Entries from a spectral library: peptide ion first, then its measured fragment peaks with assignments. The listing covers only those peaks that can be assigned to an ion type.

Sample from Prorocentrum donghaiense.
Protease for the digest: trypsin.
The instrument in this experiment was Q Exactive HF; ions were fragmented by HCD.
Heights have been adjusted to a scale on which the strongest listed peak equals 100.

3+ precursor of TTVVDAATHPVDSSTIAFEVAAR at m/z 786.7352
- 110.071 / 53 = H immonium
- 120.081 / 27 = F immonium
- 175.119 / 30 = y_1
- 246.155 / 17 = y_2
- 310.150 / 10 = internal-ATH
- 312.154 / 12 = internal-PVD
- 317.193 / 21 = y_3
- 359.155 / 9 = internal-DAAT
- 416.260 / 43 = y_4
- 545.301 / 39 = y_5
- 692.370 / 85 = y_6
- 763.409 / 100 = y_7
- 876.500 / 23 = y_8
- 977.537 / 15 = y_9
- 1064.564 / 5 = y_10
- 1151.599 / 16 = y_11
- 1266.626 / 26 = y_12
- 1464.689 / 5 = b_15-H2O
Assignment confidence: near certain